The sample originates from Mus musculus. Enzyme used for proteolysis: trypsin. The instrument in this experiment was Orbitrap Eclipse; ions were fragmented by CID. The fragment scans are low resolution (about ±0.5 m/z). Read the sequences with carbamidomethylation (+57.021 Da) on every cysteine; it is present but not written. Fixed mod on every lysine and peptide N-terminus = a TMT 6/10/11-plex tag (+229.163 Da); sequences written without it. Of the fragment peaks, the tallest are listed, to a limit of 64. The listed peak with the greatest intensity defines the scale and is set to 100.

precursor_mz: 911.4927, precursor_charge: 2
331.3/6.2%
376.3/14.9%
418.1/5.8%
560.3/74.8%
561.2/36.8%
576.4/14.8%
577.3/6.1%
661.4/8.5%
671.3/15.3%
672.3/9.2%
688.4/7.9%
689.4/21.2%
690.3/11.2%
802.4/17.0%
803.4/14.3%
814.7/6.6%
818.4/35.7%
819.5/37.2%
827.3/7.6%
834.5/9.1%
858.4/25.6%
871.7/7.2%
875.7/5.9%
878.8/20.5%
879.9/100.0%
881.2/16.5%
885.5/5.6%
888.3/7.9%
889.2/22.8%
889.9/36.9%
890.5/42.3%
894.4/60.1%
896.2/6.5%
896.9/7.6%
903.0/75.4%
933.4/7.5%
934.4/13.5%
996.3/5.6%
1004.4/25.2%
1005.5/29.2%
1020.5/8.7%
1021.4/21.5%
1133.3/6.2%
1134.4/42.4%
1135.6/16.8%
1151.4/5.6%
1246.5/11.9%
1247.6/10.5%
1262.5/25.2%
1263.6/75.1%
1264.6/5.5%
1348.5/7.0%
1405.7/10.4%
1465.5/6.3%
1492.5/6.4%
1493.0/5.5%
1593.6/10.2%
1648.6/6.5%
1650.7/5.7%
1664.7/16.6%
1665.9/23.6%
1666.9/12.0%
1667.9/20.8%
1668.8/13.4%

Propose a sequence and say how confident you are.
* TSGTLEAMNQPSK - 99%

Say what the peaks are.
ion	m/z
b1	331.3
y1	376.3
b2	418.1
y3	560.3
y3 13C	561.2
b4	576.4
b4 13C	577.3
a5	661.4
b5-H2O or y4-NH3	671.3
y4	688.4
b5	689.4
b5 13C	690.3
y5	802.4
b6	818.4
b7	889.2
y6	933.4
y7	1004.4
b8	1020.5
y8	1133.3
b9	1134.4
b9 13C	1135.6
y9	1246.5
y9 13C	1247.6
b10	1262.5

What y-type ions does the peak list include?
y1, y3, y4, y5, y6, y7, y8 and y9.